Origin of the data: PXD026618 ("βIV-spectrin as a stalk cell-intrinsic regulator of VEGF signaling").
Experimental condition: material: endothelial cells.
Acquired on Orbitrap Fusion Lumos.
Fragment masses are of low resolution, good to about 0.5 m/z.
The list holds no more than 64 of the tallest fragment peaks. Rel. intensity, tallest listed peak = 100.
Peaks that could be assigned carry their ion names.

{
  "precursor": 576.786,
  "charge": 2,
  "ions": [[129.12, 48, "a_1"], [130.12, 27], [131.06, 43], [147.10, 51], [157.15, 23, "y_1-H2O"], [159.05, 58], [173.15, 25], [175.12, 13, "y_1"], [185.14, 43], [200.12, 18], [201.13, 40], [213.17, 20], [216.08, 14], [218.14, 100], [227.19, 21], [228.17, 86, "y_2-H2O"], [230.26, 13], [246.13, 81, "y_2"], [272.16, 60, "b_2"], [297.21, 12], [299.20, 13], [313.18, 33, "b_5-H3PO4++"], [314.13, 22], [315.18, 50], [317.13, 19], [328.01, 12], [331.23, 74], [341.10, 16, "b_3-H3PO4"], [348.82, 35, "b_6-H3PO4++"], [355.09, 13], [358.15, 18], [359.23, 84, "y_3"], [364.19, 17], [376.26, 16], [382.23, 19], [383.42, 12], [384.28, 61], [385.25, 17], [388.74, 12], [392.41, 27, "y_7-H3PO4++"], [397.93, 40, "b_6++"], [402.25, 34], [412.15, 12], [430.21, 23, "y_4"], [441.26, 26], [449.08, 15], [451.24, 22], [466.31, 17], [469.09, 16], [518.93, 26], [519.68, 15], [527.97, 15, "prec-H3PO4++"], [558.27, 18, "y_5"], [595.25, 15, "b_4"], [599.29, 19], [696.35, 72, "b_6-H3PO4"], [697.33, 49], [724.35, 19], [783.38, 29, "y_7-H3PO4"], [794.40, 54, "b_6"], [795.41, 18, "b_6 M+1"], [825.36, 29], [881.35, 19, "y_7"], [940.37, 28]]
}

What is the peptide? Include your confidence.
RDS[+79.9663]RQALAR
Reliability: 0.95

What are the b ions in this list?
b2, b4 and b6.

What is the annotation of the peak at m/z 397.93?
The peak at m/z 397.93 comes from b_6++, that is, the first 6 residues (RDSRQA), charge 2+.

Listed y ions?
y1, y2, y3, y4, y5 and y7.